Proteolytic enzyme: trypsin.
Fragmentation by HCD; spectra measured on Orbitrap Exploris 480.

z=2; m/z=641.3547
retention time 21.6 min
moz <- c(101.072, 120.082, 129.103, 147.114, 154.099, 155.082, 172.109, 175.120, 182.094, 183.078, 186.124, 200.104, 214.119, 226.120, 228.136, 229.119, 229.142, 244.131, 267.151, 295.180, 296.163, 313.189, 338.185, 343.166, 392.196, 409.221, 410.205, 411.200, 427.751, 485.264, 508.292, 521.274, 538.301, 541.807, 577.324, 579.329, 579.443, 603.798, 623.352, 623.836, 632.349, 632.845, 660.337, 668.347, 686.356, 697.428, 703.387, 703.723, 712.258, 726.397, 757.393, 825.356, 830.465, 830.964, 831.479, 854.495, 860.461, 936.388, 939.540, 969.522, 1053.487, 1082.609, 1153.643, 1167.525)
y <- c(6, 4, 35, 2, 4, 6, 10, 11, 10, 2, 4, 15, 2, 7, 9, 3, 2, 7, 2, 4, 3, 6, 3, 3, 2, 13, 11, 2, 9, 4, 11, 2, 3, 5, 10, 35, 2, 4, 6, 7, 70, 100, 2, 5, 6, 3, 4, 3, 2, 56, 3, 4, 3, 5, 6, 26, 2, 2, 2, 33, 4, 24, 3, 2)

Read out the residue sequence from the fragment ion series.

Precursor m/z 641.3547 at 2+ works out to 1280.695 Da neutral mass.

y ions: C-terminus first, starting mass water plus a proton (19.018):
y1 175.120: +156.102 = R
y2 338.185: +163.065 = Y
y3 409.221: +71.036 = A
y4 508.292: +99.071 = V
y5 579.329: +71.037 = A
y6 726.397: +147.068 = F
y7 854.495: +128.098 = K
y8 969.522: +115.027 = D
y9 1082.609: +113.087 = L/I
y10 1153.643: +71.034 = A
Gap between the last y ion and the whole peptide (MH+): 128.06 = Q

b ions, from the N-terminus, starting at a proton (1.007):
b2 200.104: +199.097 = perhaps A + Q (order unknown)
b3 313.189: +113.085 = L/I
b? 703.387: +390.198 = an unassigned stretch

We match the spectrum to QALDKFAVAYR, calculated mass 1280.688 Da. Caveat: nothing in these steps tells L from I.

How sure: confident, 99%
Assignments: precursor-NH3²⁺ 632.85 | precursor-H2O²⁺ 632.35 | y6 726.40 | y5 579.33 | y8 969.52 | y7 854.50 | y9 1082.61 | b2 200.10 | y3 409.22 | y1 175.12 | y4 508.29 | b4-H2O 410.21 | a2 172.11 | b2-H2O 182.09 | y10²⁺ 577.32 | y7²⁺ 427.75 | DK internal 244.13 | b6-NH3 686.36 | a1 101.07 | b3 313.19 | y9²⁺ 541.81 | b3-H2O 295.18 | y8²⁺ 485.26 | immonium F 120.08 | b6 703.39 | b3-NH3 296.16 | y10 1153.64 | y2 338.19 | LD internal 229.12 | b7-NH3 757.39 | b5-H2O 538.30 | y3-NH3 392.20 | b2-NH3 183.08